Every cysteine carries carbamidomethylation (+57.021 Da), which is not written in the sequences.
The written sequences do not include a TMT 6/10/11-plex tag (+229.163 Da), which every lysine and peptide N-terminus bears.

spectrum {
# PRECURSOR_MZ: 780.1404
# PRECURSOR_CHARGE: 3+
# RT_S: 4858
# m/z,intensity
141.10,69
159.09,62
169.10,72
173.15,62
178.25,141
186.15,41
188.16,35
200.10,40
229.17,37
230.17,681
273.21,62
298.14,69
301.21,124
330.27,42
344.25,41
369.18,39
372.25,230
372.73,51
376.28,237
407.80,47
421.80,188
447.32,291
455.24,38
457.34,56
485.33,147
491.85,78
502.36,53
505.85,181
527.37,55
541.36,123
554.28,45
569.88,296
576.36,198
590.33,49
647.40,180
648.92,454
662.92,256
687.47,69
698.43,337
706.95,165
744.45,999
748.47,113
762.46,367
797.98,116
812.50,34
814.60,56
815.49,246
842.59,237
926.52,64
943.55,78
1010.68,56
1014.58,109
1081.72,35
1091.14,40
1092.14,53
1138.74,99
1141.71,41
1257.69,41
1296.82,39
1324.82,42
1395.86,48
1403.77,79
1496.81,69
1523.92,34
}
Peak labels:
376.28 → y1 +K
447.32 → y2 +A
576.36 → y3 +E
647.40 → y4 +A
744.45 → y5 +P
372.73 → y5++
815.49 → y6 +A
943.55 → y7 +Q
1014.58 → y8 +A
1257.69 → y10 +GW
1496.81 → y13 +PAA
301.21 → b1 +A
372.25 → b2 +A
485.33 → b3 +I
842.59 → b4 +K
421.80 → b4++
1010.68 → b6 +PA
505.85 → b6++
1081.72 → b7 +A
541.36 → b7++
1138.74 → b8 +G
569.88 → b8++
1324.82 → b9 +W
662.92 → b9++
1395.86 → b10 +A
698.43 → b10++
1523.92 → b11 +Q
762.46 → b11++
797.98 → b12++ +A
926.52 → y7-NH3
273.21 → a1
344.25 → a2
457.34 → a3
814.60 → a4
1296.82 → a9
141.10 → PA-CO internal
169.10 → PA internal
200.10 → AQ internal
298.14 → PAE internal
369.18 → APAE internal
554.28 → PAAGWA internal
159.09 → Imm-W
230.17 → tag ion
Putative peptide: AAIKPAAGWAQAPAEAK (99%)
Mods: only the fixed ones; Calculated monoisotopic mass: 2337.3777 Da; Error: +9.2 ppm; Matched intensity: 80%; Bond coverage: 15 of 16; Source protein: Type I phosphodiesterase/nucleotide pyrophosphatase (Dhaf_0617, B8FV37)

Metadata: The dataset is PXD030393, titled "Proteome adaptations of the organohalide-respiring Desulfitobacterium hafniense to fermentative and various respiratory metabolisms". Taxonomy: Desulfitobacterium hafniense DCB-2. The sample: strain: DCB-2; material: cells; extract: OFF-Gel peptide fraction; fraction: 11. Cleavage enzyme: trypsin. Instrument and fragmentation method: Orbitrap Fusion Lumos, HCD.